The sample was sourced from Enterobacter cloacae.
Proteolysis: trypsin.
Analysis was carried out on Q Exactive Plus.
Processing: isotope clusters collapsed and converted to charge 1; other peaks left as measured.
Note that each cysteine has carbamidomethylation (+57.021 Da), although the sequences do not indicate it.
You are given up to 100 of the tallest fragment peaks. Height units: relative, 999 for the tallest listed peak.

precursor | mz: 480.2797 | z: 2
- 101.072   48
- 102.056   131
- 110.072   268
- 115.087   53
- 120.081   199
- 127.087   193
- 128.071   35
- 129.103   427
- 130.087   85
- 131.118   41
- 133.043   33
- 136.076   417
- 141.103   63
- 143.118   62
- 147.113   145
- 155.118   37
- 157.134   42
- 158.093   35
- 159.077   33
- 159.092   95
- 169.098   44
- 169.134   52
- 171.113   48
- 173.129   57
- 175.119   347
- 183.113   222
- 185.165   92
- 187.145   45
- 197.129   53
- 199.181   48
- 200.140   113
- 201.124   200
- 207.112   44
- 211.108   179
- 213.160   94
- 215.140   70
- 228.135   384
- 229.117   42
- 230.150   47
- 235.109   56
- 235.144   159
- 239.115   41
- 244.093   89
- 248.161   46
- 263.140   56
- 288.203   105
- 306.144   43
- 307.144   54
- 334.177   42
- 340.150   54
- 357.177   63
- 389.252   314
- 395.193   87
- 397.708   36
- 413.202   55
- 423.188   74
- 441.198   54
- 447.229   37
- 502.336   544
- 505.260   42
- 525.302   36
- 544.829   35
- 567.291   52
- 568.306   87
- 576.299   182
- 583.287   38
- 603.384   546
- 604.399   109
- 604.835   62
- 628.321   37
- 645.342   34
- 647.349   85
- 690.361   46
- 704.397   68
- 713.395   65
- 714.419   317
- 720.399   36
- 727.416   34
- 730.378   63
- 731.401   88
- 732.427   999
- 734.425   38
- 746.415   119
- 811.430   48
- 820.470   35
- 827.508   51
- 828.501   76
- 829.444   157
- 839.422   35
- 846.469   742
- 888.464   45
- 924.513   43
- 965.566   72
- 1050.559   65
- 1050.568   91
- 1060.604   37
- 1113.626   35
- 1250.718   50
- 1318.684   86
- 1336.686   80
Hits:
* LNETLTLR (confidence 99%)
Modifications: none
Explained intensity: 46%
Cleavages seen: 7 of 7
Protein: Nuclease SbcCD subunit C (sbcC, A0AAW6NZ60)
Residues: 459-466
Measured neutral mass: 958.545 Da
Order not fixed by the main ion series: none
Interpreted peaks: {"732.43": "y6+", "846.47": "y7+", "603.38": "y5+", "502.34": "y4+", "228.14": "b2+", "175.12": "y1+", "714.42": "y6-H2O+", "389.25": "y3+", "211.11": "b2-NH3+", "829.44": "y7-NH3+", "102.06": "imm(E)", "200.14": "a2+", "288.20": "y2+", "244.09": "NE internal", "215.14": "TL internal", "357.18": "b3+", "340.15": "b3-NH3+", "441.20": "b4-NH3+", "197.13": "TL-H2O internal", "187.15": "TL-CO internal", "158.09": "y1-NH3+"}